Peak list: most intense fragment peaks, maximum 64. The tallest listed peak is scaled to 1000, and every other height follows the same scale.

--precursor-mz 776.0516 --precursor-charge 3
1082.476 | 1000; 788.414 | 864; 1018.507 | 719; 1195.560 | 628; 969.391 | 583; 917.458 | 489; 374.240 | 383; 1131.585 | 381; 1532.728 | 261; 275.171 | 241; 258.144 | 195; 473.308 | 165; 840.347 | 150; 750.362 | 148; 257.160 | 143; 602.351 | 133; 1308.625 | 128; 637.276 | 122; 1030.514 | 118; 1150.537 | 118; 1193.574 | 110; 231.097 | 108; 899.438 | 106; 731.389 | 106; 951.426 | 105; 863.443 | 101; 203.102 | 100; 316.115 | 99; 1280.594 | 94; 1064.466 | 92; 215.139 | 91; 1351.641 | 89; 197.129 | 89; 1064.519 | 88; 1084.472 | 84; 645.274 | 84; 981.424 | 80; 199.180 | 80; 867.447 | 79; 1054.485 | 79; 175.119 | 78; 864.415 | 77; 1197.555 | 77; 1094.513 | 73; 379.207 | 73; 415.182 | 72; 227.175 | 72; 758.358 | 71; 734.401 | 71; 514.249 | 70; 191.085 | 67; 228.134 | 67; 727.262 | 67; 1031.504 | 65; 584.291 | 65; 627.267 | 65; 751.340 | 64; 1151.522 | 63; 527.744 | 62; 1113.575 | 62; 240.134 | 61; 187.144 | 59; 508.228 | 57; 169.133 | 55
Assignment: MSNPC[+57.0215]HIELILTEGEEVVQK - high, 99%
Modifications: carbamidomethylation on C5; Elemental formula: C99H164N26O34S2; Monoisotopic mass: 2325.1345 Da; Share of listed intensity explained: 74%; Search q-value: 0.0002; Precursor neutral mass: 2325.133 Da; Cleavage: one end was not made by the enzyme
Fragment ions: 187.144 int. LT-CO, 191.085 a2, 197.129 int. LT-H2O, 199.180 int. LI-CO, 203.102 int. TE-CO, 215.139 int. LT, 227.175 int. LI, 228.134 int. VQ, 231.097 int. TE, 257.160 y2-H2O, 258.144 y2-NH3, 275.171 y2, 316.115 int. EGE, 374.240 y3, 415.182 int. GEEV, 473.308 y4, 602.351 y5, 637.276 int. PC[+57.0215]HIE, 727.262 b6, 731.389 y6, 750.362 int. PC[+57.0215]HIEL, 788.414 y7, 840.347 b7, 899.438 y8-H2O, 917.458 y8, 969.391 b8, 1018.507 y9, 1054.485 a9, 1064.466 b9-H2O, 1082.476 b9, 1113.575 y10-H2O, 1131.585 y10, 1195.560 b10

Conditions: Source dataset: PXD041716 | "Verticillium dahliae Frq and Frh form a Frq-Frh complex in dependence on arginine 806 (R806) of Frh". Sampled organism(s): Verticillium dahliae JR2. Recorded for this sample: strain: JR2; material: mycelium; medium: simulated xylem medium; time: 2 days; extract: GFP pull-down eluate. The sample was digested using trypsin. The data come from Q Exactive HF. Note that fragments of known charge are reported as if singly charged.